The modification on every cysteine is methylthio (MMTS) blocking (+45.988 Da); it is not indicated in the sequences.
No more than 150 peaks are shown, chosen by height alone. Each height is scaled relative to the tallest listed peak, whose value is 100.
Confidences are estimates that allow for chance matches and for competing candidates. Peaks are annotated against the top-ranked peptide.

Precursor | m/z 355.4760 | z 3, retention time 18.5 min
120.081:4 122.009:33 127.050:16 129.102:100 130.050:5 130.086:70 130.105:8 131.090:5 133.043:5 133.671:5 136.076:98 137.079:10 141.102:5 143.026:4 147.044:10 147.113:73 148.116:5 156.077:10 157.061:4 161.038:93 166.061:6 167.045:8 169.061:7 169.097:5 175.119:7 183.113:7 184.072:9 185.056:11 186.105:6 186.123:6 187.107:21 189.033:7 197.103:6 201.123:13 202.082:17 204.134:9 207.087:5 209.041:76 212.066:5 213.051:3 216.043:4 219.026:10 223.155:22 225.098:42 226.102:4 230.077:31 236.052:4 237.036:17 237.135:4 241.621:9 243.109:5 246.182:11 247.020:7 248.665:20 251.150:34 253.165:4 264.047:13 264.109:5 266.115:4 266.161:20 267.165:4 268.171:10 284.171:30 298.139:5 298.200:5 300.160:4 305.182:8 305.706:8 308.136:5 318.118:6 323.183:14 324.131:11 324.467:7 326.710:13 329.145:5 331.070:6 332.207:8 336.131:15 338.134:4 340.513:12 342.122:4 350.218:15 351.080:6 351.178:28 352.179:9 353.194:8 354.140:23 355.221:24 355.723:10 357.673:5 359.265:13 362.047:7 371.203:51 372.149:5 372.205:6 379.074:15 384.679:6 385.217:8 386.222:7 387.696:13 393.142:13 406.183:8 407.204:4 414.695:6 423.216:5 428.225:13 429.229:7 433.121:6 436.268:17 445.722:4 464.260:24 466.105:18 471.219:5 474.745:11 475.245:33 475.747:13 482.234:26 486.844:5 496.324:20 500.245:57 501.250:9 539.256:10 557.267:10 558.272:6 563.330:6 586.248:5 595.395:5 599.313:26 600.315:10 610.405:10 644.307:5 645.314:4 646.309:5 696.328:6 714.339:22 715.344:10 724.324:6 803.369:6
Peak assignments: 147.113 -> y1+ +K, 284.171 -> y2+ +H, 371.203 -> y3+ +S, 186.105 -> y3++, 500.245 -> y4+ +E, 599.313 -> y5+ +V, 300.160 -> y5++, 714.339 -> y6+ +D, 357.673 -> y6++, 414.695 -> y7++ +N, 237.036 -> b2+ +SC, 351.080 -> b3+ +N, 466.105 -> b4+ +D, 129.102 -> y1-H2O+, 130.086 -> y1-NH3+, 266.161 -> y2-H2O+, 353.194 -> y3-H2O+, 482.234 -> y4-H2O+, 241.621 -> y4-H2O++, 696.328 -> y6-H2O+, 406.183 -> y7-NH3++, 219.026 -> b2-H2O+, 209.041 -> a2+, 329.145 -> int. NDV, 336.131 -> int. ESH-H2O, 354.140 -> int. ESH, 379.074 -> int. CND, 130.105 -> y1-H2O+ isotope, 131.090 -> y1-NH3+ isotope, 148.116 -> y1+ isotope, 267.165 -> y2-H2O+ isotope, 372.205 -> y3+ isotope, 501.250 -> y4+ isotope, 600.315 -> y5+ isotope, 715.344 -> y6+ isotope
Plausible peptides:
1) SCNDVESHK (99%)
Modifications: only the fixed ones
Chemical formula: C40H65N13O17S2
Monoisotopic mass: 1063.4063 Da
Share of listed intensity explained: 39%
Protein's organism: Marchantia polymorpha
Measured neutral mass: 1063.406 Da
Cleavage: one end was not made by the enzyme
Residues whose order the peaks leave open: S1-C2

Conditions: Origin (species): Marchantia polymorpha. Digested with trypsin. Instrument: Orbitrap Exploris 480 (fragmentation by HCD).